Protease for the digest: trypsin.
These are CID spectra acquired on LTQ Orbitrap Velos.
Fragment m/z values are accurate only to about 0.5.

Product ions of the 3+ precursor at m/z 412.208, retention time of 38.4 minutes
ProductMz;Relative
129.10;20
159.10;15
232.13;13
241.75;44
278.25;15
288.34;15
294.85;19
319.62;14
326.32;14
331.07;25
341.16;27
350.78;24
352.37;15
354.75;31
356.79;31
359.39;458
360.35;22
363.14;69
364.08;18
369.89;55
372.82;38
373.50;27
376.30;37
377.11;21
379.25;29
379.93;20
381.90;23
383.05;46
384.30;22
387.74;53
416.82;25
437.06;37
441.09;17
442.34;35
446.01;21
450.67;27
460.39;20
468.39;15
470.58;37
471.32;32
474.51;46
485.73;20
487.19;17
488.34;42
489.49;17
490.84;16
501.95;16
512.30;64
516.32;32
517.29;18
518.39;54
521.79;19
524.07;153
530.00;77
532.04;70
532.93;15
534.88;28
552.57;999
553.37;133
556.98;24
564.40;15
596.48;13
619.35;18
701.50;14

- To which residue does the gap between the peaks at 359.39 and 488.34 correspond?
  The gap is 128.95, which matches glutamate (E), residue mass 129.04.

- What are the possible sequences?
  MGVDDTKELAR, probability 99%

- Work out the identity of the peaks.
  {"359.39": "y3", "360.35": "y3 iso1", "416.82": "y7^2", "474.51": "y8^2", "488.34": "y4", "489.49": "y4 iso1", "518.39": "b5", "524.07": "y9^2", "552.57": "y10^2"}

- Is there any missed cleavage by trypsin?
  1 in total, after K7.

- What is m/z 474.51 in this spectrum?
  Ion: y8^2. m/z: 474.51. Corresponds to the last 8 residues (DDTKELAR), charge 2+.